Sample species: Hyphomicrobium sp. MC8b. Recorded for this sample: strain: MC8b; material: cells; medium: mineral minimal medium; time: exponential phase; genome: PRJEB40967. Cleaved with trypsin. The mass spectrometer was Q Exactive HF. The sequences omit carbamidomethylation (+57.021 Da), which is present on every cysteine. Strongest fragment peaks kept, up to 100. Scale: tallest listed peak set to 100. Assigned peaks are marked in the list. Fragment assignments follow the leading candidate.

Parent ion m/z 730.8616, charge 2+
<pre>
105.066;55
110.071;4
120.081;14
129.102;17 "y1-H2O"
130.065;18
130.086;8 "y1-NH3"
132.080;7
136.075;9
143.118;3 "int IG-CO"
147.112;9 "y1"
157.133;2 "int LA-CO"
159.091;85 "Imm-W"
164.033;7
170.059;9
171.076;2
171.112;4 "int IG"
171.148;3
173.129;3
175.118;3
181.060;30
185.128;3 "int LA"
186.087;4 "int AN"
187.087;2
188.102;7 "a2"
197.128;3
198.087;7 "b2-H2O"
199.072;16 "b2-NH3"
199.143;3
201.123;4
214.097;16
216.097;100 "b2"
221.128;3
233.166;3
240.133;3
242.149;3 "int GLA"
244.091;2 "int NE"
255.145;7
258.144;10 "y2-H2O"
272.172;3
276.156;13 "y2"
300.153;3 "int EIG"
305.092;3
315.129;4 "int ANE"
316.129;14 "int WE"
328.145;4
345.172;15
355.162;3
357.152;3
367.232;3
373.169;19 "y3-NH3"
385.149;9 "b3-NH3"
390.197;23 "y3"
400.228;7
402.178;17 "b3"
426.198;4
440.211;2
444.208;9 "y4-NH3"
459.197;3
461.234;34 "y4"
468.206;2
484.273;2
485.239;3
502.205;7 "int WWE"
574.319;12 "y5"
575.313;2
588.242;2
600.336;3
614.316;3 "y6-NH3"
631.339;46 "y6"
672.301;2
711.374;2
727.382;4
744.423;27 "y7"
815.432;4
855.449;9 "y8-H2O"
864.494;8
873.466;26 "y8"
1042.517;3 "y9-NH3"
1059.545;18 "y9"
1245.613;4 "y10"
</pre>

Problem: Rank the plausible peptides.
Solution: SQWWEIGLANEK
Match probability: 99%
Could also be: nothing close

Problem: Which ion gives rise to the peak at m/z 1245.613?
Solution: m/z 1245.613 represents y10, namely the last 10 residues (WWEIGLANEK), charge 1+.